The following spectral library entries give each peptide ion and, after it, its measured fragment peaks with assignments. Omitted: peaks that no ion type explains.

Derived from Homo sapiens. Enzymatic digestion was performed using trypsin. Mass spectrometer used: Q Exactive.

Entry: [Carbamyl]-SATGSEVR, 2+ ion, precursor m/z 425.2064
131.045	1	b1
131.082	5	int. TG-CO
158.093	2	y1-NH3
159.077	5	int. TG
175.119	3	y1
184.072	13	b2-H2O
202.082	5	b2
230.114	2	int. ATG
342.144	2	b4-H2O
360.152	2	b4
490.264	15	y4
630.322	14	y6-H2O
648.333	100	y6
719.370	30	y7
Confidence in the match: fairly confident